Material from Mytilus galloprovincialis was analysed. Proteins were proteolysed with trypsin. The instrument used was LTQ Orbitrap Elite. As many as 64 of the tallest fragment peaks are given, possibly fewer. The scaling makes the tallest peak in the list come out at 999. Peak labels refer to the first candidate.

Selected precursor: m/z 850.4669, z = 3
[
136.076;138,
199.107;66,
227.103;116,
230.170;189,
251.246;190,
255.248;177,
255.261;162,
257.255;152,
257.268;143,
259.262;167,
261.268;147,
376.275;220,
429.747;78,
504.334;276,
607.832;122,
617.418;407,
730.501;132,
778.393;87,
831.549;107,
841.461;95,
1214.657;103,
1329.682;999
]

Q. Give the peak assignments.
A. 376.275 (y1); 504.334 (y2); 617.418 (y3); 730.501 (y4); 831.549 (y5); 429.747 (b5^2+); 1214.657 (b8); 607.832 (b8^2+); 1329.682 (b9); 778.393 (b11^2+); 841.461 (b5-NH3); 199.107 (PE-CO internal); 227.103 (PE internal); 136.076 (immonium Y); 230.170 (intact tag)

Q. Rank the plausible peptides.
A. (+229.16)-TRIEEIQDDPEYTILQK(+229.16) (0.99)

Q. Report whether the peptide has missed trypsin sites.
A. 1, on the C-terminal side of R2.

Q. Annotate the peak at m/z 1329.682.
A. Assignment for m/z 1329.682: b9, i.e. the first 9 residues (TRIEEIQDD), charge 1+.

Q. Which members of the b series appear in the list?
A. b5, b8, b9 and b11.

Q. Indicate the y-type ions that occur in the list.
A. y1, y2, y3, y4 and y5.